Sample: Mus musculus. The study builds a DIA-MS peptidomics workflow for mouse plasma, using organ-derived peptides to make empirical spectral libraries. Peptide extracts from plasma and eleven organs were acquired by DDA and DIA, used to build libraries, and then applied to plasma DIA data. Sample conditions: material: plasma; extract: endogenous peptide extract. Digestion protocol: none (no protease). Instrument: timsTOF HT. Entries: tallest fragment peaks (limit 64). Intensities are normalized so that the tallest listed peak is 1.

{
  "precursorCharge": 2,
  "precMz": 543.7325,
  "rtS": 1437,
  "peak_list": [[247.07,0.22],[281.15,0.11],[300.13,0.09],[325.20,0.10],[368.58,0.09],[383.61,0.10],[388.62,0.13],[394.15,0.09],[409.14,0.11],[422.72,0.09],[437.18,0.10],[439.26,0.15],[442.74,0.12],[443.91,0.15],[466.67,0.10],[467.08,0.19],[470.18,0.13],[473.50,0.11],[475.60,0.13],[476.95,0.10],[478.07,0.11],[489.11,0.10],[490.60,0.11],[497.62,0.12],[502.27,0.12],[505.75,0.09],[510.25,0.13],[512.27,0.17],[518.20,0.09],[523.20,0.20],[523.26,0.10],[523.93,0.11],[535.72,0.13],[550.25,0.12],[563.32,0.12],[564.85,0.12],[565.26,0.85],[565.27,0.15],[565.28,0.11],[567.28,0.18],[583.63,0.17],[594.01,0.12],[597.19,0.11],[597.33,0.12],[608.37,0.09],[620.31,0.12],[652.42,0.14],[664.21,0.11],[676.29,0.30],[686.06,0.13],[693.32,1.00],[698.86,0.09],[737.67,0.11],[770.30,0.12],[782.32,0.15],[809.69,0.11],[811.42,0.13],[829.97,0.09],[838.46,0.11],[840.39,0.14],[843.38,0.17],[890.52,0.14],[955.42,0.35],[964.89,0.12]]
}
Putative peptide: MDFQMQRM 0.98
Modifications: none
Elemental formula: C44H71N13O13S3
Monoisotopic mass: 1085.4456 Da
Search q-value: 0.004
Organism: Mus musculus
Measured neutral mass: 1085.450 Da
Ion assignments:
- 565.26: y4
- 693.32: y5
- 840.39: y6
- 955.42: y7
- 247.07: b2
- 394.15: b3
- 676.29: y5-NH3